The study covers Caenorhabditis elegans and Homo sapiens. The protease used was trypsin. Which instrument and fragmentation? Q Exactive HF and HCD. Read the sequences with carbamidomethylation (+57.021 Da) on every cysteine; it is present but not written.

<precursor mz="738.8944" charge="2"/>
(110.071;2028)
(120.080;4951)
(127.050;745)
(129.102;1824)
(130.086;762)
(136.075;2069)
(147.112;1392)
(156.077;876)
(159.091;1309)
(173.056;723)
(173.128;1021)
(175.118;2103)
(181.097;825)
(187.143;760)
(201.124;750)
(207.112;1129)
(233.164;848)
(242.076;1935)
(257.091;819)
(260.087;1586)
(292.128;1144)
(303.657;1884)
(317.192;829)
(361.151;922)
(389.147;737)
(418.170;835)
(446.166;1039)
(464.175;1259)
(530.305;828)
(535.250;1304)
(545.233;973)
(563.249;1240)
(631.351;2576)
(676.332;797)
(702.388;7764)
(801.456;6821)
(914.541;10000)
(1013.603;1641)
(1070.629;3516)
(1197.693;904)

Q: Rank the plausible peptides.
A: N[Deamidated]GSFGVLVATNVAAR
Probability: 99%

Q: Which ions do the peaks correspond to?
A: {"y9": 914.541, "y7": 702.388, "y8": 801.456, "Imm-F": 120.080, "y11": 1070.629, "y6": 631.351, "y1": 175.118, "b3-H2O": 242.076, "y10": 1013.603, "b3": 260.087, "a6": 535.250, "b5": 464.175, "b6": 563.249, "GSF internal": 292.128, "b5-H2O": 446.166, "b6-H2O": 545.233, "y3": 317.192, "y5": 530.305, "b7": 676.332, "b4-H2O": 389.147, "b2": 173.056}

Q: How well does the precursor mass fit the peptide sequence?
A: theoretical_mz=738.8939; error=+0.7 ppm.

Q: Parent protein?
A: Nucleolar RNA helicase 2 (DDX21, Q9NR30, Homo sapiens), residues 485 to 499.